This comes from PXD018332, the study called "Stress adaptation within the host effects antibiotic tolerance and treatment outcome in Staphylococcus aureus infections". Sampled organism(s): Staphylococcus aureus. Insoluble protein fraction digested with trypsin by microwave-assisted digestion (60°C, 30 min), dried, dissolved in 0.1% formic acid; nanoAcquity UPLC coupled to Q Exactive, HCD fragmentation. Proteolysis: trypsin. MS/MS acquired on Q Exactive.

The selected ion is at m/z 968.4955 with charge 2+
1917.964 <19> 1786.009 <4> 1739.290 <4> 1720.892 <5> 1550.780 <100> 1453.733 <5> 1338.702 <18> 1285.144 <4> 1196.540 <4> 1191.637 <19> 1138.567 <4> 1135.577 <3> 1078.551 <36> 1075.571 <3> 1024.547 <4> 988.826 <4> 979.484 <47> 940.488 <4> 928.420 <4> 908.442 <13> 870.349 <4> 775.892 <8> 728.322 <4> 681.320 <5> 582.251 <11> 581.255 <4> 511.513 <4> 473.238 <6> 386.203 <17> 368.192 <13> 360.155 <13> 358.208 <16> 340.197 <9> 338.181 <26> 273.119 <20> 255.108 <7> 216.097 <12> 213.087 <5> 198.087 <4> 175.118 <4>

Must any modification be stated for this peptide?
Modifications to report: none.

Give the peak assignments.
y1+ 175.118, b2-H2O+ 198.087, int PD 213.087, b2+ 216.097, b3-H2O+ 255.108, b3+ 273.119, y2+ 338.181, a4+ 358.208, int PDF 360.155, b4-H2O+ 368.192, b4+ 386.203, int LPDF 473.238, b6-NH3+ 581.255, y4+ 582.251, y5+ 681.320, b7-NH3+ 728.322, y13++ 775.892, y7+ 908.442, y8+ 979.484, y9+ 1078.551, y10+ 1191.637, y11+ 1338.702, y12+ 1453.733, y13+ 1550.780, y15+ 1720.892

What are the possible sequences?
QSGLPDFLVANLVEDYR - 99%

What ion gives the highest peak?
At m/z 1550.780 the ion is y13+, which denotes the last 13 residues (PDFLVANLVEDYR), charge 1+.

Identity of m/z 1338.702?
The m/z 1338.702 peak is y11+, meaning the last 11 residues (FLVANLVEDYR), charge 1+.